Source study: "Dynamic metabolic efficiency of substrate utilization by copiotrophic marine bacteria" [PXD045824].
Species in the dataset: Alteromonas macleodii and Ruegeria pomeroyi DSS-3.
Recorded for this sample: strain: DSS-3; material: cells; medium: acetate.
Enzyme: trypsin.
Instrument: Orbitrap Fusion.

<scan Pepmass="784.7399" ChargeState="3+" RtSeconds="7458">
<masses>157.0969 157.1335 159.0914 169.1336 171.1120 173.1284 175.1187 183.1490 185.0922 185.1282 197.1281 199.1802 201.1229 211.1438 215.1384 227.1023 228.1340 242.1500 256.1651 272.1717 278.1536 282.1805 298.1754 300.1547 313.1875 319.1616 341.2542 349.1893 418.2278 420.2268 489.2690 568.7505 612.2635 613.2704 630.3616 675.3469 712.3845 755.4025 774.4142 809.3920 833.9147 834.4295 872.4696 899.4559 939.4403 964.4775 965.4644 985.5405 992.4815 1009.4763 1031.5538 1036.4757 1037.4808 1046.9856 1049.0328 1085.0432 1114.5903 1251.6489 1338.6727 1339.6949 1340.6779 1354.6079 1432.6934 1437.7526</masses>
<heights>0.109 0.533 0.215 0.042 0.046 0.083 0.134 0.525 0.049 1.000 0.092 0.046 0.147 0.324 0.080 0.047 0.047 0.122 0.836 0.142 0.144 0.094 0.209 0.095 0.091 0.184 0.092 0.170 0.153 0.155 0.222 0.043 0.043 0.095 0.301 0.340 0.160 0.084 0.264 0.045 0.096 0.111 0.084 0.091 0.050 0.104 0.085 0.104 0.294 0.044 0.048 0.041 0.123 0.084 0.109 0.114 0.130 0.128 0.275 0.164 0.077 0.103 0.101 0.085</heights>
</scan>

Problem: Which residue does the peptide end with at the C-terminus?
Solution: The residue is lysine (K).

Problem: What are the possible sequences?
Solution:
* LAALGEMSAAVSHELNQPLAAMK (0.99)

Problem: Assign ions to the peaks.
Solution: 185.1282 = b2 | 256.1651 = b3 | 157.1335 = a2 | 183.1490 = internal-PL-CO | 211.1438 = internal-PL | 630.3616 = y6 | 992.4815 = y19++ | 1338.6727 = y12 | 349.1893 = y3 | 420.2268 = y4 | 278.1536 = y2 | 1114.5903 = y10 | 1251.6489 = y11 | 242.1500 = internal-ALG | 1049.0328 = y20++ | 985.5405 = y9 | 300.1547 = internal-LGE | 282.1805 = internal-PLA | 899.4559 = y17++ | 313.1875 = internal-AALG | 1437.7526 = y13 | 872.4696 = y8 | 228.1340 = internal-LN | 171.1120 = internal-LG
Likely interfering peptide: GVPISPFDGHGQPYHIAGSDASGIVWAVGDK (4+), giving 157.0969 = b2 | 319.1616 = y3 | 418.2278 = y4 | 489.2690 = y5 | 675.3469 = y6 | 774.4142 = y7 | 1031.5538 = y10